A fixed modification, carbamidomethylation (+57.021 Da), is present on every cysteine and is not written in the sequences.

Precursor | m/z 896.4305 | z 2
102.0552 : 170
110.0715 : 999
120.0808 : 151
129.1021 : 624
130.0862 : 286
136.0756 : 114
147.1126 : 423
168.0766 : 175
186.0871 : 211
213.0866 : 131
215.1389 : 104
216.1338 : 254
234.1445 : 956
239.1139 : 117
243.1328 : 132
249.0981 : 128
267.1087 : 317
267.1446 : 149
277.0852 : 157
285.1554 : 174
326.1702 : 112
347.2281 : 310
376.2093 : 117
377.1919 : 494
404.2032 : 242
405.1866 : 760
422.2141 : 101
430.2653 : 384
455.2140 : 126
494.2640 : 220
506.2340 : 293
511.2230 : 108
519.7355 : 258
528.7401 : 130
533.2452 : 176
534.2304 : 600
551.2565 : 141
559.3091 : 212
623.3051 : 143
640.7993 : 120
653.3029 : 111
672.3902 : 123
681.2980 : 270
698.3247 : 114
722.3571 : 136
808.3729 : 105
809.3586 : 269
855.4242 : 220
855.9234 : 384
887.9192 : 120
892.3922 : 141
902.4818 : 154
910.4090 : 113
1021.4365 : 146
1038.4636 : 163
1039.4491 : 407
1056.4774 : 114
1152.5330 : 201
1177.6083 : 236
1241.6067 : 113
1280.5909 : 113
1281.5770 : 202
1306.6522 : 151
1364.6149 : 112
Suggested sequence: QGVHEFQTEIEM[+15.9949]LSK [99%]
Modifications: oxidation on M12 | Elemental formula: C77H122N20O27S | Theoretical neutral mass: 1790.8509 Da | Intensity explained: 83% | Termini: one end was not made by the enzyme | Residues the ladder does not order: Q1-G2, Q7-E9
Fragment ions: 147.11: y1 +K, 234.14: y2 +S, 347.23: y3 +L, 494.26: y4 +M[+15.9949], 623.31: y5 +E, 1241.61: y10, 186.09: b2 +QG, 285.16: b3 +V, 422.21: b4 +H, 551.26: b5 +E, 698.32: b6 +F, 1056.48: b9 +QTE, 528.74: b9^2+, 129.10: y1-H2O, 130.09: y1-NH3, 216.13: y2-H2O, 430.27: y4-CH4SO, 559.31: y5-CH4SO, 672.39: y6-CH4SO, 902.48: y8-CH4SO, 1177.61: y10-CH4SO, 1306.65: y11-CH4SO, 168.08: b2-H2O, 267.14: b3-H2O, 404.20: b4-H2O, 405.19: b4-NH3, 533.25: b5-H2O, 534.23: b5-NH3, 681.30: b6-NH3, 808.37: b7-H2O, 809.36: b7-NH3, 910.41: b8-NH3, 455.21: b8-H2O^2+, 1038.46: b9-H2O, 1039.45: b9-NH3, 519.74: b9-H2O^2+, 1152.53: b10-NH3, 1280.59: b11-H2O, 1281.58: b11-NH3, 640.80: b11-H2O^2+, 887.92: precursor-NH3^2+, 215.14: int. EI-CO, 239.11: int. HE-CO, 243.13: int. EI, 249.10: int. HE-H2O, 267.11: int. HE, 277.09: int. EM[+15.9949], 102.06: immonium E, 110.07: immonium H, 120.08: immonium F

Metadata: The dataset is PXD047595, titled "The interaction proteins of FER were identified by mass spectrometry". Sampled organism(s): Arabidopsis thaliana. Proteins were proteolysed with trypsin. Spectra from Q Exactive Plus, fragmentation method HCD.